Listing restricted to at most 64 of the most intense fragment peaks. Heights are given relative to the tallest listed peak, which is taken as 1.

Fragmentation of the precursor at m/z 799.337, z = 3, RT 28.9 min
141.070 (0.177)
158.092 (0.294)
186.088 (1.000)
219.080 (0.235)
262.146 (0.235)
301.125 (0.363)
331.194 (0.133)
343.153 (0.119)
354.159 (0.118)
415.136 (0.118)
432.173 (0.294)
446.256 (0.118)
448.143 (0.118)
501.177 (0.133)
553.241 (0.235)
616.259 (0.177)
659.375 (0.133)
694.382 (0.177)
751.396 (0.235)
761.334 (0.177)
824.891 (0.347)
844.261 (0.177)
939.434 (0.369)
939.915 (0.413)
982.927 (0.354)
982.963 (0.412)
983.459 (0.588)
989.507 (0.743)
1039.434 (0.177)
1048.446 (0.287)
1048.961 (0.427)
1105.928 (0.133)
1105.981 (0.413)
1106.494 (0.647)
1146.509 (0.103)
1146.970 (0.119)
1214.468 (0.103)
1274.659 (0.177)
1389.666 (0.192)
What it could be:
1. NADMSNDMQDDAVHTAAYALDK, 90%
PTMs: none
Cleavages seen: 11 of 21
Organism: Opisthorchis viverrini
Precursor neutral mass: 2394.989 Da
Stretches of unproven order: N6-D7, M8-Q9, D11-V13, H14-T15, A16-Y18, A19-K22
Peak annotations: a_2 (158.092); b_2 (186.088); int MS (219.080); b_4-NH3 (415.136); y_4 (446.256); b_5-H2O (501.177); y_7 (751.396); y_21+++ (761.334); y_15++ (824.891); y_17++ (939.434); y_18++ (982.927); y_9 (989.507); y_19-H2O++ (1039.434); y_19++ (1048.446); y_20++ (1105.981); y_12 (1274.659); y_13 (1389.666)

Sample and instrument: The sample comes from Opisthorchis viverrini. Sample details: material: 120k extracellular vesicles from adult worm excretory/secretory products; medium: RPMI 1640 with 1% glucose; extract: surface peptides (trypsin shaving). The peptides come from proteins digested with trypsin. Spectra from TripleTOF 6600.